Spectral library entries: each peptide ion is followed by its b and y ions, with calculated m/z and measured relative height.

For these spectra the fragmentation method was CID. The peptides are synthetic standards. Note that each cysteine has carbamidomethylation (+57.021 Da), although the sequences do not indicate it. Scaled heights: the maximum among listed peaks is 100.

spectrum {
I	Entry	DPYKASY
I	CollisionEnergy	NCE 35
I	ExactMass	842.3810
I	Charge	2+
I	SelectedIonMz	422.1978
Ion m/z    rel. int.  assignment
--------------------------------
182.08     35         y1
213.09     25         b2
269.11     13         y2
316.16     16         y5++
331.66     2          b6++
340.15     7          y3
364.68     100        y6++
376.15     16         b3
468.25     34         y4
504.25     7          b4
575.28     10         b5
631.31     100        y5
662.31     40         b6
728.36     2          y6
}

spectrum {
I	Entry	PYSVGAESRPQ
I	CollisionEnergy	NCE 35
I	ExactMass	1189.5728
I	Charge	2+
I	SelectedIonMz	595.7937
Ion m/z    rel. int.  assignment
--------------------------------
244.13     11         y2
261.12     16         b2
348.16     18         b3
400.23     7          y3
422.22     1          y8++
447.22     9          b4
465.74     2          y9++
474.23     2          b9++
487.26     27         y4
504.25     4          b5
522.76     4          b10++
547.27     8          y10++
575.28     11         b6
616.30     24         y5
687.34     26         y6
704.33     7          b7
744.36     100        y7
791.36     7          b8
843.43     26         y8
930.46     68         y9
947.46     19         b9
1093.53    5          y10
}

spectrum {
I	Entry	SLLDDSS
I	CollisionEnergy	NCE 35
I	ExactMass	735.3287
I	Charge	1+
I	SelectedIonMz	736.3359
Ion m/z    rel. int.  assignment
--------------------------------
308.11     2          y3
314.21     7          b3
423.14     7          y4
429.23     15         b4
536.22     36         y5
544.26     57         b5
631.29     100        b6
649.30     3          y6
}

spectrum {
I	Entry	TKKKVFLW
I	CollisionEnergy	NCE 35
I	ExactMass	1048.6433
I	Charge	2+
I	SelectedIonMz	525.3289
Ion m/z    rel. int.  assignment
--------------------------------
205.10     35         y1
230.15     19         b2
243.67     4          b4++
318.18     17         y2
358.24     6          b3
410.76     4          y6++
423.28     100        b7++
465.25     7          y3
474.81     17         y7++
486.34     15         b4
564.32     4          y4
585.41     13         b5
692.41     20         y5
732.48     15         b6
820.51     74         y6
845.56     67         b7
}

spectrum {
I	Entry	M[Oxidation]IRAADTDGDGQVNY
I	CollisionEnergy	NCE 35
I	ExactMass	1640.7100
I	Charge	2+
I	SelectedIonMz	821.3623
Ion m/z    rel. int.  assignment
--------------------------------
261.13     2          b2
296.12     18         y2
395.19     9          y3
417.23     6          b3
488.26     3          b4
523.25     2          y4
531.73     3          b10++
559.30     13         b5
560.24     6          b11++
580.27     5          y5
624.27     24         b12++
673.80     27         b13++
674.33     52         b6
691.30     14         y13++
695.30     4          y6
730.83     100        b14++
747.84     13         y14++
752.32     11         y7
775.38     13         b7
867.35     8          y8
890.40     14         b8
947.43     6          b9
968.40     9          y9
1062.45    15         b10
1083.42    7          y10
1119.47    5          b11
1154.46    2          y11
1225.50    4          y12
1247.53    30         b12
1346.60    57         b13
1381.60    3          y13
}

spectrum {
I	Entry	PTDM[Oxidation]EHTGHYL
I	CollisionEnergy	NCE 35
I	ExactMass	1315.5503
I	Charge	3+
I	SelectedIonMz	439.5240
Ion m/z    rel. int.  assignment
--------------------------------
132.10     1          y1
199.11     6          b2
295.17     27         y2
295.65     9          y5++
314.13     6          b3
364.18     19         y6++
414.66     4          b7++
428.70     7          y7++
489.25     7          y4
502.22     23         y8++
511.70     100        b9++
559.73     29         y9++
590.21     13         b5
593.24     34         b10++
610.26     57         y10++
727.27     1          b6
}

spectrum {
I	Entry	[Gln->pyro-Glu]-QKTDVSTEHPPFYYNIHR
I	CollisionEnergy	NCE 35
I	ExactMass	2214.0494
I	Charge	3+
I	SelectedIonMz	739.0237
Ion m/z    rel. int.  assignment
--------------------------------
240.13     4          b2
312.18     1          y2
341.18     2          b3
456.21     6          b4
505.23     3          b9++
506.75     1          y7++
539.30     3          y4
555.28     15         b5
603.81     100        y9++
642.31     1          b6
672.34     7          y10++
675.82     3          b12++
702.37     5          y5
757.35     1          b13++
787.38     11         y12++
830.90     72         y13++
865.43     5          y6
872.40     2          b8
880.43     22         y14++
895.90     1          b15++
937.94     18         y15++
952.45     1          b16++
988.47     29         y16++
1009.46    28         b9
1012.50    4          y7
1020.98    4          b17++
1109.55    7          y8
1206.61    12         y9
}

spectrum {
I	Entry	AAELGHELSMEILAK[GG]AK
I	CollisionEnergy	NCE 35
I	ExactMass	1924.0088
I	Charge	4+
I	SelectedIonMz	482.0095
Ion m/z    rel. int.  assignment
--------------------------------
143.08     3          b2
147.11     1          y1
218.15     7          y2
266.17     8          y4++
272.12     4          b3
322.71     19         y5++
339.86     1          y8+++
354.67     2          b7++
368.87     2          y9+++
379.25     7          y6++
385.21     6          b4
411.21     3          b8++
442.23     7          b5
443.77     4          y7++
449.58     3          y11+++
454.73     4          b9++
460.29     37         y3
495.27     1          y12+++
509.29     1          y8++
514.28     16         y13+++
520.25     4          b10++
531.32     72         y4
551.97     21         y14+++
552.81     5          y9++
569.96     2          b15+++
579.29     3          b6
584.77     46         b11++
593.64     4          b16+++
594.99     100        y15+++
609.35     5          y10++
618.66     19         y16+++
641.31     52         b12++
644.41     24         y5
673.87     2          y11++
697.85     11         b13++
733.37     3          b14++
757.49     2          y6
821.42     3          b8
908.45     2          b9
1039.49    1          b10
1168.53    9          b11
}

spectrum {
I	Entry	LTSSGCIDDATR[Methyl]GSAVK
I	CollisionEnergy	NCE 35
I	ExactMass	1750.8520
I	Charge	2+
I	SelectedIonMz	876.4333
Ion m/z    rel. int.  assignment
--------------------------------
302.17     2          b3
317.22     1          y3
389.20     10         b4
402.24     3          y8++
404.25     4          y4
446.22     3          b5
459.75     1          y9++
461.27     9          y5
517.27     2          y10++
573.81     2          y11++
606.26     9          b6
631.39     8          y6
646.30     6          b12++
653.82     3          y12++
674.81     18         b13++
682.34     23         y13++
718.33     11         b14++
719.34     10         b7
725.85     31         y14++
732.44     11         y7
753.85     9          b15++
769.37     97         y15++
803.47     100        y8
819.89     27         y16++
834.37     33         b8
918.50     77         y9
949.39     33         b9
1020.43    1          b10
1033.53    51         y10
1121.48    1          b11
1146.61    22         y11
1291.59    15         b12
1306.64    6          y12
1348.62    3          b13
1363.66    17         y13
1435.65    11         b14
1450.70    5          y14
1506.69    10         b15
1537.73    6          y15
1605.75    18         b16
}

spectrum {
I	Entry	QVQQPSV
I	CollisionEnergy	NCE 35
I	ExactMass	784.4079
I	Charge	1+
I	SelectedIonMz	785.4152
Ion m/z    rel. int.  assignment
--------------------------------
228.13     1          b2
302.17     34         y3
356.19     13         b3
430.23     17         y4
484.25     100        b4
558.29     22         y5
581.30     4          b5
668.34     11         b6
}

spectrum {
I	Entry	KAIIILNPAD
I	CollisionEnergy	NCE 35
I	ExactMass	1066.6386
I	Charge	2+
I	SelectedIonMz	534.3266
Ion m/z    rel. int.  assignment
--------------------------------
302.13     34         y3
313.22     4          b3
383.76     3          b7++
416.18     23         y4
426.31     22         b4
432.29     38         b8++
467.81     100        b9++
539.39     10         b5
642.35     17         y6
652.48     28         b6
755.43     5          y7
766.52     46         b7
934.61     4          b9
}

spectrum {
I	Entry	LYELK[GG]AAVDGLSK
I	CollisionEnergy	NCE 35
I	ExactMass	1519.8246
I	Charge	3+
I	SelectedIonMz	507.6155
Ion m/z    rel. int.  assignment
--------------------------------
234.14     4          y2
277.15     31         b2
309.68     10         y6++
345.20     9          y7++
347.23     2          y3
381.21     24         b5++
404.25     21         y4
406.20     27         b3
416.73     13         b6++
452.25     35         b7++
501.78     18         y9++
519.28     81         b4
558.32     25         y10++
559.30     17         b9++
587.81     4          b10++
618.35     100        y6
622.85     78         y11++
644.35     3          b11++
687.87     3          b12++
689.38     41         y7
704.38     26         y12++
760.42     28         y8
761.42     23         b5
832.46     8          b6
903.49     9          b7
}

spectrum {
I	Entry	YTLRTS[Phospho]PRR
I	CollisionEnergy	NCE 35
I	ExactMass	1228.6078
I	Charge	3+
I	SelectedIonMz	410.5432
Ion m/z    rel. int.  assignment
--------------------------------
175.12     2          y1
214.64     18         y3++
265.12     2          b2
318.18     2          b5++
378.20     100        b3
401.68     3          b6++
426.71     1          y6++
483.26     19         y7++
534.30     10         b4
802.35     1          b6
}

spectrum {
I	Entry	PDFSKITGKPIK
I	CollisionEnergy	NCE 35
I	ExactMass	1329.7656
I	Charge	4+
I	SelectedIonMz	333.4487
Ion m/z    rel. int.  assignment
--------------------------------
130.60     19         y2++
147.11     25         y1
179.13     55         y3++
181.46     2          y5+++
213.09     24         b2
215.14     18         y6+++
243.18     18         y4++
252.84     21         y7+++
260.20     10         y2
271.69     9          y5++
288.14     8          b5++
322.21     79         y6++
324.55     17         y9+++
325.52     39         b9+++
344.69     9          b6++
357.25     67         y3
357.87     27         b10+++
360.16     12         b3
373.57     63         y10+++
378.75     100        y7++
395.56     33         b11+++
411.91     79         y11+++
423.72     19         b8++
442.80     57         y8++
447.19     11         b4
485.34     2          y4
486.32     20         y9++
487.77     18         b9++
536.30     2          b10++
542.37     8          y5
559.85     2          y10++
575.28     15         b5
643.41     6          y6
688.37     1          b6
}